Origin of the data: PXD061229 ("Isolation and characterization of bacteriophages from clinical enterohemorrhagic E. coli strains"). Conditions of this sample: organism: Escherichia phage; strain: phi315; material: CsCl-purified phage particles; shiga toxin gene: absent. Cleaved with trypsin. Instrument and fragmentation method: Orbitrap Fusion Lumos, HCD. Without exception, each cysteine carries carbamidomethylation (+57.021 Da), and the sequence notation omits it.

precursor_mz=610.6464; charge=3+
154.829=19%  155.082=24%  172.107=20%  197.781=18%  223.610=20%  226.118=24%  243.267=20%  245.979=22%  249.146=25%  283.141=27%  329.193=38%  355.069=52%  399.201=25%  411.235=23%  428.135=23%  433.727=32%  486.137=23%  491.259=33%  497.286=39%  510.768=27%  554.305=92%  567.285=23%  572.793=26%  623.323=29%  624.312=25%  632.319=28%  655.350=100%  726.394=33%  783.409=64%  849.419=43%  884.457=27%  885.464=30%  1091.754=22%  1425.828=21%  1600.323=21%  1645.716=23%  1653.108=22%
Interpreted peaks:
y7	655.35
y6	554.31
y9	783.41
b10	849.42
y5	497.29
y3	329.19
y11^2+	491.26
y8	726.39
y10-H2O^2+	433.73
y10 isotope	885.46
y15-H2O^2+	623.32
y15^2+	632.32
y10	884.46
y12-H2O^2+	510.77
b3	283.14
b7	624.31
y5^2+	249.15
b2	155.08
int(PQ)	226.12
b6	567.29
Rank 1: GPQGVQGPAGPTGATGPAGPR (confidence 99%)
Elemental formula: C77H124N26O26; Monoisotopic mass: 1828.9180 Da; Error: -0.3 ppm; Bonds covered: 12 of 20; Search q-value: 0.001; Measured neutral mass: 1828.917 Da